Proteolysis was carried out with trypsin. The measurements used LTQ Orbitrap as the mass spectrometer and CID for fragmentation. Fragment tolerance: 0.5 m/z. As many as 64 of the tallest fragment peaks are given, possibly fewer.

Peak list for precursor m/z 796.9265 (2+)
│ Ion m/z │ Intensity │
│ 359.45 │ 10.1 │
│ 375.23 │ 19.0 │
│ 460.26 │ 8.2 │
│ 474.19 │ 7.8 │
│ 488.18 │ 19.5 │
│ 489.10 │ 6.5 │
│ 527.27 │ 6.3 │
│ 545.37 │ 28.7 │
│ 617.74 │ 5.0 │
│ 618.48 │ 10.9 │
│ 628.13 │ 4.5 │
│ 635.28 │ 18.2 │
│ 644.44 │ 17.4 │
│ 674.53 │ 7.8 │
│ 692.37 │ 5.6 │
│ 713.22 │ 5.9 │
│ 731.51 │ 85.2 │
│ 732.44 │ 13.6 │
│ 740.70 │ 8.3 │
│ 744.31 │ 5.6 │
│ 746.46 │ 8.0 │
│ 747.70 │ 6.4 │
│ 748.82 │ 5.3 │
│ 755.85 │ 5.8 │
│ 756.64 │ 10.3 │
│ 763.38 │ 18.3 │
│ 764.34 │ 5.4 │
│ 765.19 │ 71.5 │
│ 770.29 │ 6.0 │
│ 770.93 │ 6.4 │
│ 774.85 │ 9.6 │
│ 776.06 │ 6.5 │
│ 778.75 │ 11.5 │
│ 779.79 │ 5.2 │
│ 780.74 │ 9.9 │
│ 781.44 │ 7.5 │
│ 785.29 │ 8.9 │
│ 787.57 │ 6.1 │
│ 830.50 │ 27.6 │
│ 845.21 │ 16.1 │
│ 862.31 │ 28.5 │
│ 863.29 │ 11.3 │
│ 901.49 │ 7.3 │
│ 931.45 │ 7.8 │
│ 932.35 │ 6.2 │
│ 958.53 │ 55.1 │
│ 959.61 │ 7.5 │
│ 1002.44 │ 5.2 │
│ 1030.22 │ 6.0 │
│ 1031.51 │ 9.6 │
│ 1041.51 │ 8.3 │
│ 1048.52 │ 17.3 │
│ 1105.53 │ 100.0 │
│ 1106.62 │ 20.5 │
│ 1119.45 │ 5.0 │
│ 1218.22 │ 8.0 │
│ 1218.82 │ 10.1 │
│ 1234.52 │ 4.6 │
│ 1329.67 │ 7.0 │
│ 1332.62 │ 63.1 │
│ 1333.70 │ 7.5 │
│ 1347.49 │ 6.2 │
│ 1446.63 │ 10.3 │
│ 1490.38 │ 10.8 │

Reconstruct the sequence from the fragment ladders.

The precursor appears at m/z 796.9265 with charge 2+; its neutral mass is 1591.838 Da.

Start at 19.018 (water plus a proton) and follow the y series from the C-terminus:
y? 359.45: +340.43 = a gap, left open
y? 474.19: +114.74 = D
y? 545.37: +71.18 = A
y? 644.44: +99.07 = V
y? 731.51: +87.07 = S
y? 830.50: +98.99 = V
y? 901.49: +70.99 = A
y? 958.53: +57.04 = G
y? 1105.53: +147.00 = a gap consistent with F, or M(+15.99)
y? 1218.82: +113.29 = L/I
y? 1332.62: +113.80 = N
MH+ - last y ion: 260.23 = tentatively E + M, or F + L/I, or L/I + M(+15.99), or P + Y, order unknown

b ions, from the N-terminus, starting at a proton (1.007):
b? 375.23: +374.22 = a gap, left open
b? 488.18: +112.95 = L/I
b? 635.28: +147.10 = a gap consistent with F, or M(+15.99)
b? 692.37: +57.09 = G
b? 763.38: +71.01 = A
b? 862.31: +98.93 = V
b? 1048.52: +186.21 = tentatively W, or A + D, or E + G, or S + V, order unknown
b? 1119.45: +70.93 = A
b? 1234.52: +115.07 = D
b? 1347.49: +112.97 = L/I
b? 1446.63: +99.14 = V
(MH+ - H2O) less the final b ion: 128.21 = K/Q

Putting the steps together: [260.23]NL[147.10]GAVSVADLV(K/Q). This is not a full sequence. Mass does not tell L from I, so L stands for either.

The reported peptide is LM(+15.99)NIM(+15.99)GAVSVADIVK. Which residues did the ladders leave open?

LM(+15.99) accounts for the 260.23 gap (calc. 260.119).
M(+15.99) accounts for the 147.10 gap (calc. 147.035).
Whole peptide: calculated 1591.831 Da, measured 1591.838.

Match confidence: secure
What each peak is:
359.45	y3
474.19	y4
545.37	y5
644.44	y6
731.51	y7
830.50	y8
901.49	y9
958.53	y10
1105.53	y11
1218.82	y12
1332.62	y13
740.70	y14^2
375.23	b3
488.18	b4
635.28	b5
692.37	b6
763.38	b7
862.31	b8
1048.52	b10
1119.45	b11
1234.52	b12
1347.49	b13
1446.63	b14
527.27	y5-18
746.46	b7-17
931.45	b9-18
1031.51	b10-17
1329.67	b13-18
460.26	a4
489.10	b4 isotope
732.44	y7 isotope
764.34	b7 isotope
863.29	b8 isotope
959.61	y10 isotope
1106.62	y11 isotope
1333.70	y13 isotope